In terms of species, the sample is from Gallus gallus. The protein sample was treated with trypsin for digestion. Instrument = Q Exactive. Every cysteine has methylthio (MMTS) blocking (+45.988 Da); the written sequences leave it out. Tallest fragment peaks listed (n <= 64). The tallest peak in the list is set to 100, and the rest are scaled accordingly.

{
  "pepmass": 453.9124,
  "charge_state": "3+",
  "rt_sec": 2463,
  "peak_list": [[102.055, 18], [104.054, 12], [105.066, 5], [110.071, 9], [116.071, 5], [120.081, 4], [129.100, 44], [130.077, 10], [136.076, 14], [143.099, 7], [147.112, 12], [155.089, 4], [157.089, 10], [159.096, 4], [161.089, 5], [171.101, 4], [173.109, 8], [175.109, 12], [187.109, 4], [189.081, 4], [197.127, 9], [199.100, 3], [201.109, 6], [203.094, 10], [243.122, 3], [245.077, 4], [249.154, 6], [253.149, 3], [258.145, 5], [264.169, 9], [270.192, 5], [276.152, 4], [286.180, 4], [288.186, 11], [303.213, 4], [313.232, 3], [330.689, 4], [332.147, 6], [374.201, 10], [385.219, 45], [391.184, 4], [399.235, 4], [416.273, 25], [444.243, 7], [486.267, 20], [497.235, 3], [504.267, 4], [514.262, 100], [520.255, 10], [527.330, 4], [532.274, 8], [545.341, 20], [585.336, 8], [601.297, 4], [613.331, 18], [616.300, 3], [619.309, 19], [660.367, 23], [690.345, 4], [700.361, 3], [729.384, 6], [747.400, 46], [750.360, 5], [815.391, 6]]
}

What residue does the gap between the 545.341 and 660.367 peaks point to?
The two peaks differ by 115.026; this matches aspartate (D), residue mass 115.027.

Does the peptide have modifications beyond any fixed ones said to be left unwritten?
No, none to report.

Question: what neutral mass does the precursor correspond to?
(m/z − 1.00728) × 3 = 1358.715 Da.

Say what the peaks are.
147.112 y1, 303.213 y2, 545.341 y4, 660.367 y5, 330.689 y5 2+, 747.400 y6, 374.201 y6 2+, 270.192 b2, 385.219 b3, 514.262 b4, 613.331 b5, 700.361 b6, 815.391 b7, 527.330 y4-H2O, 264.169 y4-H2O 2+, 729.384 y6-H2O, 497.235 b4-NH3, 520.255 b9-H2O 2+, 486.267 a4, 585.336 a5, 187.109 int VS, 245.077 int DE, 399.235 int ELR, 102.055 Imm-E

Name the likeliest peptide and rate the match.
  RLDEVSDELRK: 0.99

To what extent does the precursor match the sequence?
The calculated m/z comes out at 453.9124, for an error of 0.0 ppm.

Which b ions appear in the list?
b2, b3, b4, b5, b6 and b7.

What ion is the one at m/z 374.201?
m/z 374.201, ion y6 2+, the last 6 residues (SDELRK), charge 2+.

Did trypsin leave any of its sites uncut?
2, after R1 and R10.